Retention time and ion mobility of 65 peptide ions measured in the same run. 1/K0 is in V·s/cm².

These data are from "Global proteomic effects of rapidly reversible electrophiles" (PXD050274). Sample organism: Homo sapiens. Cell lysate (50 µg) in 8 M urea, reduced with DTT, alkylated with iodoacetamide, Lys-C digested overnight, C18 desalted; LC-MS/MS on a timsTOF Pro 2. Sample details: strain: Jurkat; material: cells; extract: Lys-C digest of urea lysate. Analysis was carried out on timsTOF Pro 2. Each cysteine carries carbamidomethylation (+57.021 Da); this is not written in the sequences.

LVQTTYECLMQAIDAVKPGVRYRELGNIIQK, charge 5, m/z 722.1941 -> 1/K0 0.937, RT 43.8 min
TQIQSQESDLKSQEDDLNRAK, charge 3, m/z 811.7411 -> 1/K0 0.997, RT 22.9 min
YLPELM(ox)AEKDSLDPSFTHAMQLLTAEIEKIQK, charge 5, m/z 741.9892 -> 1/K0 1.019, RT 51.2 min
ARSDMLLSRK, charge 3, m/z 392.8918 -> 1/K0 0.719, RT 17.7 min
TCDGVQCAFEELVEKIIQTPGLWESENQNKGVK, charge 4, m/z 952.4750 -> 1/K0 1.109, RT 56.5 min
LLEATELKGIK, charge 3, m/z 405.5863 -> 1/K0 0.757, RT 27.9 min
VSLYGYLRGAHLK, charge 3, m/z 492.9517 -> 1/K0 0.755, RT 31.3 min
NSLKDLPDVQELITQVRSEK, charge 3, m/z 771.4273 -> 1/K0 1.042, RT 40.1 min
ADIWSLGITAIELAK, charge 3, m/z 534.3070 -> 1/K0 0.846, RT 52.8 min
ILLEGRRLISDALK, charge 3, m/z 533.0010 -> 1/K0 0.834, RT 32.1 min
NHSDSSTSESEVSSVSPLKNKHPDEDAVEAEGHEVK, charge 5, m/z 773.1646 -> 1/K0 0.984, RT 22.4 min
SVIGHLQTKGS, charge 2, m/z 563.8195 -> 1/K0 0.902, RT 19.3 min
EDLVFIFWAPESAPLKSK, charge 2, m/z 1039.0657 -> 1/K0 1.225, RT 47.3 min
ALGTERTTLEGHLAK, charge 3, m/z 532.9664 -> 1/K0 0.849, RT 21.6 min
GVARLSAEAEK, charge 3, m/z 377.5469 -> 1/K0 0.721, RT 17.0 min
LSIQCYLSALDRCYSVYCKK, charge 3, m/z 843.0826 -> 1/K0 1.051, RT 41.4 min
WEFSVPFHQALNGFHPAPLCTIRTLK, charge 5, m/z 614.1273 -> 1/K0 0.937, RT 41.8 min
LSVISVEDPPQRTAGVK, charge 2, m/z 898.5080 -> 1/K0 1.145, RT 27.5 min
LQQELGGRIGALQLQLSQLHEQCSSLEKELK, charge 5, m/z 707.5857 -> 1/K0 0.960, RT 38.9 min
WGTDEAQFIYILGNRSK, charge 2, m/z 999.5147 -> 1/K0 1.222, RT 40.5 min
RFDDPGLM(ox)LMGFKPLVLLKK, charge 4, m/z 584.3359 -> 1/K0 0.869, RT 41.5 min
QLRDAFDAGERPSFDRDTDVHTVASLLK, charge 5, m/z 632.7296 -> 1/K0 0.948, RT 34.4 min
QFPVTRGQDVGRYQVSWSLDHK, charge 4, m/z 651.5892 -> 1/K0 0.912, RT 30.0 min
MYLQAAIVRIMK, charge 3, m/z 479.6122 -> 1/K0 0.806, RT 39.0 min
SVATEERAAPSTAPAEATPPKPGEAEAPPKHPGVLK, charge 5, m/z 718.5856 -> 1/K0 0.997, RT 22.2 min
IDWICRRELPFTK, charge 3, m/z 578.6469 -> 1/K0 0.816, RT 33.2 min
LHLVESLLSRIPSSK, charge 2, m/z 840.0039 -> 1/K0 1.147, RT 36.3 min
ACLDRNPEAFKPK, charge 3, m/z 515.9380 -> 1/K0 0.814, RT 20.3 min
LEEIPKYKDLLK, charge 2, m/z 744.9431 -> 1/K0 1.040, RT 29.1 min
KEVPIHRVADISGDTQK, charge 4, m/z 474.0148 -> 1/K0 0.847, RT 19.4 min
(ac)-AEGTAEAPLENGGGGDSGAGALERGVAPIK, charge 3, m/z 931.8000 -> 1/K0 1.171, RT 33.8 min
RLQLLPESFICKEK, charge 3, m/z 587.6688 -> 1/K0 0.896, RT 33.2 min
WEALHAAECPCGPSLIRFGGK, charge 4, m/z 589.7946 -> 1/K0 0.886, RT 33.6 min
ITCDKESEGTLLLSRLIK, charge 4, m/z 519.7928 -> 1/K0 0.834, RT 36.6 min
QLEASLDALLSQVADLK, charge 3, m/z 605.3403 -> 1/K0 0.907, RT 53.1 min
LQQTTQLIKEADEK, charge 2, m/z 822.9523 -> 1/K0 1.124, RT 24.2 min
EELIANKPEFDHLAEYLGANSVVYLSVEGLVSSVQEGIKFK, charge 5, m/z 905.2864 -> 1/K0 1.122, RT 56.5 min
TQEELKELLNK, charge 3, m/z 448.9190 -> 1/K0 0.738, RT 28.2 min
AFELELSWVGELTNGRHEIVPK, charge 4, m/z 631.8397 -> 1/K0 0.888, RT 44.4 min
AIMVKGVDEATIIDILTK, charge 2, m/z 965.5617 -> 1/K0 1.195, RT 45.7 min
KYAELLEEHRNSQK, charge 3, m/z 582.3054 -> 1/K0 0.861, RT 18.4 min
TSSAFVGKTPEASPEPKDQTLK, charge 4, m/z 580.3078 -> 1/K0 0.920, RT 22.1 min
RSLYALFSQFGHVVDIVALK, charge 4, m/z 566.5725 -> 1/K0 0.846, RT 48.8 min
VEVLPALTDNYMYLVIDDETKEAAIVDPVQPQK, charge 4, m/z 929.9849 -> 1/K0 1.101, RT 50.9 min
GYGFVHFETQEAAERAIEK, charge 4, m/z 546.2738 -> 1/K0 0.853, RT 30.9 min
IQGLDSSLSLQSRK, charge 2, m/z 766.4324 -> 1/K0 1.097, RT 27.2 min
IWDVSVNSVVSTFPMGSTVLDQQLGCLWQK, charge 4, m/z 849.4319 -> 1/K0 1.029, RT 55.2 min
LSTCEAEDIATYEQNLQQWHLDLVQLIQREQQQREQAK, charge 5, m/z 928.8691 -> 1/K0 1.063, RT 47.3 min
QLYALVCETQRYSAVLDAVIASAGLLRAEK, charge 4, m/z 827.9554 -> 1/K0 1.093, RT 54.8 min
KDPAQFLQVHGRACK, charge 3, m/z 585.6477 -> 1/K0 0.867, RT 21.2 min
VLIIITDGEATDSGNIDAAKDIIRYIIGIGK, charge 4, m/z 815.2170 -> 1/K0 1.059, RT 54.1 min
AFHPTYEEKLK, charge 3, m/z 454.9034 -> 1/K0 0.782, RT 20.8 min
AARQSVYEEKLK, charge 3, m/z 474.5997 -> 1/K0 0.786, RT 16.8 min
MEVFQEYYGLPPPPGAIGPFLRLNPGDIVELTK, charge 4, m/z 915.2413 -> 1/K0 1.184, RT 53.1 min
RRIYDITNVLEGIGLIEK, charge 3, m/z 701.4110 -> 1/K0 0.909, RT 44.0 min
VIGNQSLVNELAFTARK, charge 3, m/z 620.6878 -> 1/K0 0.899, RT 35.2 min
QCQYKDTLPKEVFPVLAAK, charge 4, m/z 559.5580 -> 1/K0 0.918, RT 33.9 min
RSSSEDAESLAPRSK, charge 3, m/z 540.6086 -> 1/K0 0.837, RT 16.1 min
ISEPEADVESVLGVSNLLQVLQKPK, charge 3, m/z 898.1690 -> 1/K0 1.154, RT 50.4 min
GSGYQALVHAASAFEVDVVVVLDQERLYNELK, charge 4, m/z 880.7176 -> 1/K0 1.058, RT 56.2 min
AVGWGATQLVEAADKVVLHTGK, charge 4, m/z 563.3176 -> 1/K0 0.820, RT 42.7 min
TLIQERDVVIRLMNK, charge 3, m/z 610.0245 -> 1/K0 0.888, RT 34.5 min
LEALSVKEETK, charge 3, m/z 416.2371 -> 1/K0 0.765, RT 21.4 min
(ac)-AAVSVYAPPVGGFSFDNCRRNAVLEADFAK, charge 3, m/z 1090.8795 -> 1/K0 1.012, RT 42.8 min
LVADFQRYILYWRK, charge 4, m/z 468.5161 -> 1/K0 0.754, RT 40.0 min